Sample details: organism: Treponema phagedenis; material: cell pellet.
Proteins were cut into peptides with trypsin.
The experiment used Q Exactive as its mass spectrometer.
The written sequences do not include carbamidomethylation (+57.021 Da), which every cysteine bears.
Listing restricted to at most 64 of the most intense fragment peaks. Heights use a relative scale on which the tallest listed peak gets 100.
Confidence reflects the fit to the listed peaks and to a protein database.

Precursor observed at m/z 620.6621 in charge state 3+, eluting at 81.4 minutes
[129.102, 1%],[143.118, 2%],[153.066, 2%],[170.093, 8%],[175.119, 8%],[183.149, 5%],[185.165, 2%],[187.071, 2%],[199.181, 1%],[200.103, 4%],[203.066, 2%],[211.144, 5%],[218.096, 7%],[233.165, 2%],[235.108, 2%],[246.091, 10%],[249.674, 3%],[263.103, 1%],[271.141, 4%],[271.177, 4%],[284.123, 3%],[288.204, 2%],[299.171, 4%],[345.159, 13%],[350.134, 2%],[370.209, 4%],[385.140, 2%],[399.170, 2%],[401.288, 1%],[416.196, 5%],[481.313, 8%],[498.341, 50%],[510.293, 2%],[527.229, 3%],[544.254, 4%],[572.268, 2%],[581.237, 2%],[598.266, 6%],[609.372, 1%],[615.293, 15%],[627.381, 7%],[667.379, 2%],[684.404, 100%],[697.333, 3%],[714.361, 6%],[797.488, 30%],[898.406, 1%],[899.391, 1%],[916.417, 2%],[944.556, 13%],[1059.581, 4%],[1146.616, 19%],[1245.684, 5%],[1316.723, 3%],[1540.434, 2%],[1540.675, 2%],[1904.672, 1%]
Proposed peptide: NMVAQAVSDFLGEPIIR, 99%
Calculated mass: 1858.9611 Da | Stretches of unproven order: N1-M2
Fragment assignments:
[129.102, 1%] unknown,[143.118, 2%] unknown,[153.066, 2%] unknown,[170.093, 8%] unknown,[175.119, 8%] y(1),[183.149, 5%] int(PI-CO),[185.165, 2%] unknown,[187.071, 2%] int(GE),[199.181, 1%] unknown,[200.103, 4%] int(AQ),[203.066, 2%] int(SD),[211.144, 5%] int(PI),[218.096, 7%] a(2),[233.165, 2%] unknown,[235.108, 2%] int(DF-CO),[246.091, 10%] b(2),[249.674, 3%] y(4)²⁺,[263.103, 1%] int(DF),[271.141, 4%] int(AQA),[271.177, 4%] y(2)-NH3,[284.123, 3%] int(GEP),[288.204, 2%] y(2),[299.171, 4%] int(VAQ),[345.159, 13%] b(3),[350.134, 2%] int(SDF),[370.209, 4%] int(VAQA),[385.140, 2%] unknown,[399.170, 2%] b(4)-NH3,[401.288, 1%] y(3),[416.196, 5%] b(4),[481.313, 8%] y(4)-NH3,[498.341, 50%] y(4),[510.293, 2%] unknown,[527.229, 3%] b(5)-NH3,[544.254, 4%] b(5),[572.268, 2%] unknown,[581.237, 2%] unknown,[598.266, 6%] b(6)-NH3,[609.372, 1%] y(5)-H2O,[615.293, 15%] b(6),[627.381, 7%] y(5),[667.379, 2%] y(6)-NH3,[684.404, 100%] y(6),[697.333, 3%] b(7)-NH3,[714.361, 6%] b(7),[797.488, 30%] y(7),[898.406, 1%] b(9)-H2O,[899.391, 1%] b(9)-NH3,[916.417, 2%] b(9),[944.556, 13%] y(8),[1059.581, 4%] y(9),[1146.616, 19%] y(10),[1245.684, 5%] y(11),[1316.723, 3%] y(12),[1540.434, 2%] unknown,[1540.675, 2%] unknown,[1904.672, 1%] unknown